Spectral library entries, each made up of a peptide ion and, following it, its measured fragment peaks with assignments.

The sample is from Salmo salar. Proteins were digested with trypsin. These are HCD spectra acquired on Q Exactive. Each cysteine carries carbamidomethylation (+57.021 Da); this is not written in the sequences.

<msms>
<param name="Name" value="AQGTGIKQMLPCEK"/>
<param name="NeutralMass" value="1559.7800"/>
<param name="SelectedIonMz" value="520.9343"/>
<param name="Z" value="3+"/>
<MZ>110.072 110.115 112.087 115.087 120.081 129.093 129.102 130.086 131.081 136.076 141.066 143.118 145.061 147.113 149.044 155.082 166.050 167.056 167.082 168.055 175.119 183.076 187.071 191.118 197.104 198.088 200.103 201.124 203.162 205.098 214.131 222.123 225.042 230.096 239.094 239.150 240.134 258.091 258.145 266.622 275.208 276.156 283.175 292.166 299.062 301.059 301.188 325.091 327.132 340.157 344.975 345.974 359.029 360.026 361.025 387.133 389.080 389.688 405.145 436.187 448.210 484.254 501.282 515.225 517.262 533.239 560.236 572.330 585.337 646.323 679.299 681.355 716.385 736.862 777.366 829.454 905.422 1033.516</MZ>
<RelativeIntensity>5 1 2 5 40 4 74 12 5 23 4 4 2 15 2 2 14 19 4 3 14 23 2 2 3 6 15 3 2 2 2 2 3 5 4 3 5 19 11 3 4 5 3 3 46 22 4 2 4 3 4 6 4 3 3 16 3 4 4 14 3 3 5 3 4 100 3 3 4 14 9 5 3 6 12 5 6 9</RelativeIntensity>
<annotation>"" "" "" "" "" "" "y1-H2O" "y1-NH3" "" "" "" "" "" "y1" "" "" "" "" "" "" "" "b2-NH3" "" "" "" "" "b2" "" "" "" "" "" "" "" "" "" "" "" "y2-H2O" "" "" "y2" "" "" "" "" "" "" "" "" "" "" "" "" "" "int(PCE)" "" "" "" "y3" "" "" "int(IKQM)" "y4-H2O" "y8++" "y4" "" "" "" "y5" "" "y12++" "" "y13-NH3++" "y6" "" "y7" "y8"</annotation>
</msms>
Probability correct: 0.99

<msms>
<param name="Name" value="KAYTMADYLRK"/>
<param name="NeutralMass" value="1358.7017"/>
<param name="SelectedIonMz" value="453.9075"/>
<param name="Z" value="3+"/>
<MZ>101.071 104.053 104.677 106.741 109.469 110.072 120.081 129.067 129.103 136.076 141.101 147.112 152.316 155.118 157.134 158.092 169.097 175.119 183.112 185.127 207.111 223.624 235.120 267.113 288.204 290.685 303.214 379.924 388.707 416.296 428.035 446.245 451.265 464.250 570.347 571.336 579.357 594.802 657.359 694.383 735.685 742.934 765.423 891.472 892.488 896.462 912.712 997.499</MZ>
<RelativeIntensity>6 39 4 4 4 36 18 5 77 100 17 7 4 9 6 7 26 32 6 5 8 5 17 6 6 8 6 5 6 19 5 7 9 6 10 6 26 6 7 11 6 5 10 9 5 6 6 6</RelativeIntensity>
<annotation>"" "imm(M)" "" "" "" "" "" "" "y1-H2O" "imm(Y)" "" "y1" "" "" "" "" "" "" "b2-NH3" "" "" "b4-H2O++" "" "" "" "" "y2" "" "" "y3" "" "b4-H2O" "" "b4" "" "" "y4" "" "" "y5" "" "" "y6" "" "" "y7" "" "y8"</annotation>
</msms>
Probability correct: 0.99

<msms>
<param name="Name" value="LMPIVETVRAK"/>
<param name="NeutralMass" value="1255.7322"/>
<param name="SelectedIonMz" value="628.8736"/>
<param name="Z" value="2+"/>
<MZ>87.179 88.040 92.361 101.072 102.055 103.022 104.053 110.072 113.071 115.087 119.050 120.081 121.513 127.050 129.102 130.050 130.066 130.086 132.081 134.993 136.076 141.102 147.076 147.112 155.093 159.091 160.043 162.383 169.133 173.055 175.119 178.053 183.149 186.124 187.089 201.124 210.026 211.143 217.137 226.119 235.094 239.961 240.134 244.129 245.132 246.156 249.095 260.196 266.125 278.033 284.096 310.212 319.110 331.199 393.242 399.726 400.712 401.741 422.214 469.244 473.317 482.719 506.812 535.834 539.541 541.218 561.977 574.364 575.304 685.397 696.783 697.289 697.776 703.412 760.428 798.449 802.481 855.383 884.506 915.560 1012.616</MZ>
<RelativeIntensity>3 4 23 13 13 17 46 53 3 3 3 24 3 6 83 6 4 15 3 4 36 4 4 22 6 29 6 4 51 4 7 43 100 4 13 5 28 34 35 6 6 3 5 7 7 40 4 4 5 5 3 6 17 5 12 4 3 4 15 4 4 4 45 3 5 4 4 20 5 4 5 7 4 34 14 6 82 4 5 17 47</RelativeIntensity>
<annotation>"" "" "" "" "imm(E)" "" "imm(M)" "" "" "" "" "" "" "" "y1-H2O" "" "" "y1-NH3" "" "" "" "" "" "y1" "" "" "" "" "" "" "" "" "" "" "" "y2-NH3" "" "" "a2" "" "" "" "" "" "b2" "" "" "" "" "" "" "int(PIV)" "" "" "" "" "" "y7++" "" "" "y4" "" "y9++" "" "" "" "" "y5" "" "y6-H2O" "" "" "" "y6" "" "" "y7" "" "" "y8" "y9"</annotation>
</msms>
Probability correct: 0.99